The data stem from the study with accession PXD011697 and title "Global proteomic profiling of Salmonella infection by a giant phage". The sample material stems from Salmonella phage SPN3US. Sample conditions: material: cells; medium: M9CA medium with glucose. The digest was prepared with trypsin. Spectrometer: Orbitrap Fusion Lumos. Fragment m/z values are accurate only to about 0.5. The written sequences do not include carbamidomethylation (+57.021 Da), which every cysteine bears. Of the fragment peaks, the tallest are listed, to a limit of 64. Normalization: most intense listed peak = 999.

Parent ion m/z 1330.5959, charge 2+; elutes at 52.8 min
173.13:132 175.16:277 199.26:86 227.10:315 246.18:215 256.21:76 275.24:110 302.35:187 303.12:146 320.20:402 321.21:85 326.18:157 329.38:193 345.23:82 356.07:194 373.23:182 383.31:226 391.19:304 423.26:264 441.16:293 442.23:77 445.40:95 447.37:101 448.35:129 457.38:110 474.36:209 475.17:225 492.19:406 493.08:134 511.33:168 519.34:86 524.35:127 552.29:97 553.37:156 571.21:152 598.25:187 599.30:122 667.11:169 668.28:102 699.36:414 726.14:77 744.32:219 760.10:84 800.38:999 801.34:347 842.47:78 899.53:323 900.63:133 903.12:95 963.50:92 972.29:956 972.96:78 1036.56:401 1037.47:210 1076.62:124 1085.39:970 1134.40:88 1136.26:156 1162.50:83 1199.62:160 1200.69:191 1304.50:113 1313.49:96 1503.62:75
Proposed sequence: W[Dioxidation]TATPEPVEDTSDYHVTTSQHAR
Posterior probability: 90%
Modified residues: dioxidation on W1
Chemical formula: C113H166N32O43
Theoretical neutral mass: 2659.1787 Da
Observed mass: 2659.177 Da
Annotated peaks:
175.16	y1
246.18	y2
320.20	b2
373.23	b3-H2O
383.31	y3
391.19	b3
474.36	b4-H2O
492.19	b4
493.08	b4 isotope
511.33	y4
571.21	b5-H2O
598.25	y5
699.36	y6
800.38	y7
801.34	y7 isotope
899.53	y8
900.63	y8 isotope
972.29	y17++
1036.56	y9
1037.47	y9 isotope
1085.39	y19++
1199.62	y10